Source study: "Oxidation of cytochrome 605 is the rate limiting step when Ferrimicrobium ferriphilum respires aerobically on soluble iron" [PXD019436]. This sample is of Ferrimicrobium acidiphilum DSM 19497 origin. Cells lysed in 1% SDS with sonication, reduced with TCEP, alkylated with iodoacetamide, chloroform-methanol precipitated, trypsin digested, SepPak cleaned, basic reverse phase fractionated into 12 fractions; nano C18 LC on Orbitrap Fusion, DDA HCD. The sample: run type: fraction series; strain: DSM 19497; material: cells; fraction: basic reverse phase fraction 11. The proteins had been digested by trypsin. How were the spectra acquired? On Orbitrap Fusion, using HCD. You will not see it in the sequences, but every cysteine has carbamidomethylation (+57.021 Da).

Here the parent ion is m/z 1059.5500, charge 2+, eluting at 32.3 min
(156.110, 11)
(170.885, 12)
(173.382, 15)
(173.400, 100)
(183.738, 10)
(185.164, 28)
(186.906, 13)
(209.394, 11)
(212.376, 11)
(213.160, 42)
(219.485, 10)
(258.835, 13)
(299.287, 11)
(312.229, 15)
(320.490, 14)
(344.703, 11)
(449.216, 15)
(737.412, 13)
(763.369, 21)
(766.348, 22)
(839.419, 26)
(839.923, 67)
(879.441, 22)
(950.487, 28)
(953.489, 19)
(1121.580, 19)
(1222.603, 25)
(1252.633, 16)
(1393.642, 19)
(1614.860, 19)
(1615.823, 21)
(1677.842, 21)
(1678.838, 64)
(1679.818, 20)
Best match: VIVEPTSGNTGIALAM(ox)VCAAK, probability 0.90
Calculated monoisotopic mass: 2117.0861 Da | Precursor mass error: -0.3 ppm | Explained intensity: 30% | Bonds covered: 7 of 20 | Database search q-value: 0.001 | Protein: Cysteine synthase (cysK1, A0A0D8FRU4) | Location: 66-86 | Observed mass: 2117.085 Da | Residues whose order the peaks leave open: V1-I2, P5-I12, A15-V17, C18-K21
What each peak is: 213.160 (b2), 950.487 (y9), 185.164 (a2), 839.419 (y17++), 766.348 (y7), 879.441 (y8), 1677.842 (y17), 953.489 (y19++), 449.216 (y4), 312.229 (b3)